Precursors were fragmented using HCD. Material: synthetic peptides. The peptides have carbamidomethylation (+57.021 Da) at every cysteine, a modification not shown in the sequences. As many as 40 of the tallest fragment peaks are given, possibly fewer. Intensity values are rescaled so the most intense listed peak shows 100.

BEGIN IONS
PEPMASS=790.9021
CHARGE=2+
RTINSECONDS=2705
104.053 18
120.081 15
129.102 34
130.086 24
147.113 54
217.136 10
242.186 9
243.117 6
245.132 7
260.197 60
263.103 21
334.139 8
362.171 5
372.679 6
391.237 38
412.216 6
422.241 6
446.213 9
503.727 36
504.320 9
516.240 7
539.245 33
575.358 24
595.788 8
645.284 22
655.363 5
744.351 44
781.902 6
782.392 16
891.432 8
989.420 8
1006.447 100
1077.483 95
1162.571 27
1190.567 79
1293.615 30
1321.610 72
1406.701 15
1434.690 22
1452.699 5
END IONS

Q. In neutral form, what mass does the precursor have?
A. It comes to 1579.790 Da, via (m/z − 1.00728) × 2.

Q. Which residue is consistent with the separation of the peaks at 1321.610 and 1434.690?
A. The two peaks differ by 113.080; this matches leucine or isoleucine (L/I), residue mass 113.084.

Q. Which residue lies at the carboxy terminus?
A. K = lysine.

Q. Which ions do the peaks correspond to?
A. 104.053 Imm-M, 120.081 Imm-F, 129.102 y1-H2O, 130.086 y1-NH3, 147.113 y1, 217.136 internal LM-CO, 242.186 y2-H2O, 245.132 internal LM, 260.197 y2, 263.103 internal FD, 334.139 internal FDA, 362.171 internal VFD, 372.679 b6^2+, 391.237 y3, 446.213 b7^2+, 503.727 b8^2+, 504.320 y4, 516.240 b4, 539.245 b9^2+, 575.358 y5, 595.788 b10^2+, 645.284 b5, 744.351 b6, 781.902 p-H2O^2+, 782.392 p-NH3^2+, 989.420 b8-NH3, 1006.447 b8, 1077.483 b9, 1162.571 a10, 1190.567 b10, 1293.615 a11, 1321.610 b11, 1406.701 a12, 1434.690 b12

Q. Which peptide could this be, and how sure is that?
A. RETEEVFDALMLK (confidence 99%)